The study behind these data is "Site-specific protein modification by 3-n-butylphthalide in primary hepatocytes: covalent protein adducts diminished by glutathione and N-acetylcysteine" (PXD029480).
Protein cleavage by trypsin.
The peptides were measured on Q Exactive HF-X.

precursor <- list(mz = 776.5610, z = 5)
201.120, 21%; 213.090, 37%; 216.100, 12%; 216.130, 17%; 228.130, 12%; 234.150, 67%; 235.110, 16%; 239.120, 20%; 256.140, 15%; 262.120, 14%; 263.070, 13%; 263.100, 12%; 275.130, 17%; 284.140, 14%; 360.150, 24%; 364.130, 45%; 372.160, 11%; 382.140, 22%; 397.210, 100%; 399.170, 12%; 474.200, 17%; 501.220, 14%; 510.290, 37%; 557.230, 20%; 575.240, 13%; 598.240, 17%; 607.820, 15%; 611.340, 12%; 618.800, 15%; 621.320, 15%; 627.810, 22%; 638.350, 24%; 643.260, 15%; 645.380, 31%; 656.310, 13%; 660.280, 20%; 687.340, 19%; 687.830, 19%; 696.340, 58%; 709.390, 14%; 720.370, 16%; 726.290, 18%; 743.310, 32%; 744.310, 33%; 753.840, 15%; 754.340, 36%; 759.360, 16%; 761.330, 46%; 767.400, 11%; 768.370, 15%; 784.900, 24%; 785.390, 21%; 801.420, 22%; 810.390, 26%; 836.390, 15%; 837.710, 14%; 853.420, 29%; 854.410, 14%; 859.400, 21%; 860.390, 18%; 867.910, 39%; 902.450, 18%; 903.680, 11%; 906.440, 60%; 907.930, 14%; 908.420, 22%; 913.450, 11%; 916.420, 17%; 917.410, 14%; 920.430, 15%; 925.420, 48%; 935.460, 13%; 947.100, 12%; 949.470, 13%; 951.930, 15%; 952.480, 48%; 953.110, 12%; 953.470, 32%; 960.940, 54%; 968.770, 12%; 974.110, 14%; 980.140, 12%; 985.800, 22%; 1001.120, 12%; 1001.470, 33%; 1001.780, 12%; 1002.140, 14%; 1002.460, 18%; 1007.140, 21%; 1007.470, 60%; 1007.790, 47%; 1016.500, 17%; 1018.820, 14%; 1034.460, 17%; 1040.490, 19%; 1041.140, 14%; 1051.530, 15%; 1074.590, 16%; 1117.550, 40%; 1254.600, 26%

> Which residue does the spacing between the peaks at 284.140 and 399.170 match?
With a residue mass of 115.027, aspartate (D) matches the gap of 115.030.

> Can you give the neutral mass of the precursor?
(m/z − 1.00728) × 5 = 3877.769 Da.

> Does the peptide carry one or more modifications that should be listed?
Yes, the peptide is modified: oxidation on M16.

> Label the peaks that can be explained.
397.210 → y3+ +YSK
510.290 → y4+ +I
638.350 → y5+ +Q
801.420 → y6+ +Y
902.450 → y7+ +T
1016.500 → y8+ +N
1117.550 → y9+ +T
1254.600 → y10+ +H
627.810 → y10++
696.340 → y11++ +H
753.840 → y12++ +D
810.390 → y13++ +L
867.910 → y14++ +D
925.420 → y15++ +D
960.940 → y16++ +A
1034.460 → y17++ +M(+15.99)
974.110 → y24+++
1007.140 → y25+++ +V
284.140 → b2+ +WP
399.170 → b3+ +D
660.280 → b5+ +FN
761.330 → b6+ +T
860.390 → b7+ +V
607.820 → b10++ +VVR
720.370 → b12++ +PQ
784.900 → b13++ +E
906.440 → b15++ +QD
216.130 → y2-H2O+
621.320 → y5-NH3+
618.800 → y10-H2O++
687.340 → y11-H2O++
687.830 → y11-NH3++
859.400 → y14-NH3++
916.420 → y15-H2O++
951.930 → y16-H2O++
1002.460 → y17-CH4SO++
643.260 → b5-NH3+
743.310 → b6-H2O+
744.310 → b6-NH3+
256.140 → a2+
216.100 → internal NT
262.120 → internal FN
263.070 → internal DM(+15.99)
474.200 → internal PDFN
1007.470 → y25+++ isotope

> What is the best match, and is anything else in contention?
WPDFNTVVVRPQEQDM(+15.99)ADDLDHHTNTYQIYSK (0.99)

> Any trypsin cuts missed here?
It has none.

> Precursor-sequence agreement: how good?
From the calculated m/z, 776.5601, an error of +1.1 ppm follows.

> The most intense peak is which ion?
It is y3+ at m/z 397.210: the last 3 residues (YSK), charge 1+.